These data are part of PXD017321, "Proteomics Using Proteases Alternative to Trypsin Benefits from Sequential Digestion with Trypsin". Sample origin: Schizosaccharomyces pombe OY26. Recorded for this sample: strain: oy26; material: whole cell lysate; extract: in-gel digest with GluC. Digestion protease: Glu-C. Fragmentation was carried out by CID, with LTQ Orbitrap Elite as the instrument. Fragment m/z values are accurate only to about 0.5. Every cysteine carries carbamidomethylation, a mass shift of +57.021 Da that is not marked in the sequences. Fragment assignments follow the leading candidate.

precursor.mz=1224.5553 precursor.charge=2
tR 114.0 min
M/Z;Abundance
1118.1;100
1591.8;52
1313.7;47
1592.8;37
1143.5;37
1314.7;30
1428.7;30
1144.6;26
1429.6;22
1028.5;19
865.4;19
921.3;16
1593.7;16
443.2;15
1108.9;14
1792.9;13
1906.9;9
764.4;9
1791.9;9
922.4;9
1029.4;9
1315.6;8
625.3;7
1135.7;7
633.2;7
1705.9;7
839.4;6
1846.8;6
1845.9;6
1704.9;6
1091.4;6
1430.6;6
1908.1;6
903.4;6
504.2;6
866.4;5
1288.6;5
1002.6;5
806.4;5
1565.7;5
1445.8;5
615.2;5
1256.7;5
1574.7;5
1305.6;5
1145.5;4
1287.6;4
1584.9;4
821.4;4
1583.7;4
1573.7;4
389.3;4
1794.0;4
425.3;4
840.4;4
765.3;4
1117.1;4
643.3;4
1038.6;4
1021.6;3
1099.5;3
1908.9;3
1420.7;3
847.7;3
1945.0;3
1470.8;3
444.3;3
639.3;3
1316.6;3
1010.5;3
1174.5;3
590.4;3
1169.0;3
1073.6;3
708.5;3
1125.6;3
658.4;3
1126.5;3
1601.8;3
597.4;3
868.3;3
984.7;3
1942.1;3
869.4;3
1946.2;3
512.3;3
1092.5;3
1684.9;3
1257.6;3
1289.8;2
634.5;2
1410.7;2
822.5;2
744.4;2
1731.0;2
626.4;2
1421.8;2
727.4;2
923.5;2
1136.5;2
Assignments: 389.3 = y3 +LKE, 504.2 = y4 +D, 764.4 = y6 +ME, 865.4 = y7 +T, 1028.5 = y8 +Y, 1143.5 = y9 +D, 1256.7 = y10 +I, 1313.7 = y11 +G, 1428.7 = y12 +D, 1591.8 = y13 +Y, 1704.9 = y14 +I, 1791.9 = y15 +S, 1906.9 = y16 +D, 744.4 = b7, 1135.7 = b10 +IYD, 1305.6 = b12 +GI, 1420.7 = b13 +D, 1583.7 = b14 +Y, 1684.9 = b15 +T, 1945.0 = b17 +ME, 1010.5 = y8-H2O, 1125.6 = y9-H2O, 1410.7 = y12-H2O, 1573.7 = y13-H2O, 1574.7 = y13-NH3, 1108.9 = y19-H2O++, 639.3 = b6-H2O, 839.4 = b8-H2O, 1002.6 = b9-H2O, 1174.5 = b11-H2O, 1287.6 = b12-H2O, 1565.7 = b14-H2O, 765.3 = y6 M+1, 840.4 = b8-H2O M+1, 866.4 = y7 M+1, 1029.4 = y8 M+1, 1136.5 = b10 M+1, 1144.6 = y9 M+1, 1257.6 = y10 M+1, 1314.7 = y11 M+1, 1421.8 = b13 M+1, 1429.6 = y12 M+1, 1592.8 = y13 M+1, 1705.9 = y14 M+1, 1908.1 = y16 M+1, 1946.2 = b17 M+1
Candidate sequences:
1) LTPTEDSIYDGIDYTMEDLKE - 0.99
Mods: none
Formula: C106H162N22O42S
Mass error: +0.9 ppm
Explained intensity: 58%
Cleavages seen: 13 of 20
From protein: Cys-Gly metallodipeptidase dug1 (dug1, Q9P6I2)
Residues: 270-290